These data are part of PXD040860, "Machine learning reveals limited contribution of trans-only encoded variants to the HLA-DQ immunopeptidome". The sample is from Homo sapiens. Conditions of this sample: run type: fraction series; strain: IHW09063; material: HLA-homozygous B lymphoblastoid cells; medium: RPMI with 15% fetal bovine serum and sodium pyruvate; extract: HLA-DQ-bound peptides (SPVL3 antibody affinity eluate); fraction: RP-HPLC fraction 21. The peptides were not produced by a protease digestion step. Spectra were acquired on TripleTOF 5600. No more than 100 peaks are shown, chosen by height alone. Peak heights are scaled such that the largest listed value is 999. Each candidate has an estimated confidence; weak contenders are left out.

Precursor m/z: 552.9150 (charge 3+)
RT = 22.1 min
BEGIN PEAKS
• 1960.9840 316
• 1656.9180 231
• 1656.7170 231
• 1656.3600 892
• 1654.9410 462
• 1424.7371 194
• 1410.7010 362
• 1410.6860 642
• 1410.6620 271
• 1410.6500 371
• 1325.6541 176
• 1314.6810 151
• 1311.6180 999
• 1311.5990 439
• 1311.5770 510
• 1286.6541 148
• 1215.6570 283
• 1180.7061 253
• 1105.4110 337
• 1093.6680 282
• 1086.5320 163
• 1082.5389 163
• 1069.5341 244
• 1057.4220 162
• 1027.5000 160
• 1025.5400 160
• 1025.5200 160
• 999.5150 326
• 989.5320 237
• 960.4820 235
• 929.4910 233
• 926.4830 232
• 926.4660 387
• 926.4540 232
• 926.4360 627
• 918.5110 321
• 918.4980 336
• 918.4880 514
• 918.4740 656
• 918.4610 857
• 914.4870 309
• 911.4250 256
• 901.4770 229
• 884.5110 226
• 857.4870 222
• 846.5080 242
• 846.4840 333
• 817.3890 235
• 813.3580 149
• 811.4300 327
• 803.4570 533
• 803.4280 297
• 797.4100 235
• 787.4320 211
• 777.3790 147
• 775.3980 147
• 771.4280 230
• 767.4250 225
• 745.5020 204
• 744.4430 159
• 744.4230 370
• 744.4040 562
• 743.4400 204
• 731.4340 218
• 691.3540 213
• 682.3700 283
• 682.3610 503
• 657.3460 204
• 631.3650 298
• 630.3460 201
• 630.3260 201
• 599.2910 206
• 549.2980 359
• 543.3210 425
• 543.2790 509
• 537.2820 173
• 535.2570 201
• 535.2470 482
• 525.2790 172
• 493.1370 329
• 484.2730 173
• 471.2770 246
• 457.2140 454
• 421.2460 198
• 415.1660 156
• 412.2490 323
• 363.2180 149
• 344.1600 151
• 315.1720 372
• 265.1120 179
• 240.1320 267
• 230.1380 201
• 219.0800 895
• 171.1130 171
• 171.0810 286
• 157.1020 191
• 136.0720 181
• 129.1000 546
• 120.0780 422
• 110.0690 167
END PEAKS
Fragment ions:
y5	682.3700
y6 +D	797.4100
y7 +E	926.4360
y8 +V	1025.5200
y9 +G	1082.5389
y10 2+ +D	599.2910
y11 +N	1311.5990
y12 +V	1410.6620
a2	219.0800
Peptide call: DMVNDGVEDLRCKY [0.90]
Elemental formula: C68H109N19O25S2
Share of listed intensity explained: 11%
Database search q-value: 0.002
Source protein: Glutathione S-transferase P (GSTP1, P09211)
Position in protein: 91-104